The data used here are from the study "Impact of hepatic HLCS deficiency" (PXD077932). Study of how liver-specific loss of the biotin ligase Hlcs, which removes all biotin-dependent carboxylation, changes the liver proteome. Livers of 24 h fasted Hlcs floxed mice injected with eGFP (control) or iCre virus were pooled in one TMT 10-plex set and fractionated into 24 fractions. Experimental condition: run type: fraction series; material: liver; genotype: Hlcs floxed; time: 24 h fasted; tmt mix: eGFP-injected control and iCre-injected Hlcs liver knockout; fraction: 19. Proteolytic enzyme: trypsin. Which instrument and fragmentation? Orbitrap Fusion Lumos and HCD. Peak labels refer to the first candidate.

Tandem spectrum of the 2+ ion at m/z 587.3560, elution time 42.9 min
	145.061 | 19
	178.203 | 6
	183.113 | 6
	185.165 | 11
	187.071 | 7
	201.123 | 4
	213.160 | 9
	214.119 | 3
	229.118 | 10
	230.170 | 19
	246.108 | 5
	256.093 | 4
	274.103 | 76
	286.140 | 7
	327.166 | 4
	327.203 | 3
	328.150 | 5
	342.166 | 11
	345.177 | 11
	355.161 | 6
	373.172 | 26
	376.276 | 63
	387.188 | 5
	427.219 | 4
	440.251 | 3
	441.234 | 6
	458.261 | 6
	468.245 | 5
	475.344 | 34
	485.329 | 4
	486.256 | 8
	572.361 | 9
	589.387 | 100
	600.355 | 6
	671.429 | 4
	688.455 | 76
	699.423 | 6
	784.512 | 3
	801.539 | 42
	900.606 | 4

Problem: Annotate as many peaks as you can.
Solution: 376.276 -> y_1 +K[TMT6plex], 475.344 -> y_2 +V, 589.387 -> y_3 +N, 688.455 -> y_4 +V, 801.539 -> y_5 +L, 900.606 -> y_6 +V, 145.061 -> b_2 +SG, 274.103 -> b_3 +E, 373.172 -> b_4 +V, 486.256 -> b_5 +L, 572.361 -> y_3-17, 671.429 -> y_4-17, 784.512 -> y_5-17, 256.093 -> b_3-18, 355.161 -> b_4-18, 468.245 -> b_5-18, 246.108 -> a_3, 345.177 -> a_4, 458.261 -> a_5, 185.165 -> int. VL-28, 187.071 -> int. GE, 201.123 -> int. EV-28, 213.160 -> int. VL, 214.119 -> int. VN, 229.118 -> int. EV, 286.140 -> int. GEV, 327.203 -> int. LVN, 230.170 -> tag ion

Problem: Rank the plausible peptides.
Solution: SGEVLVNVK[TMT6plex] [99%]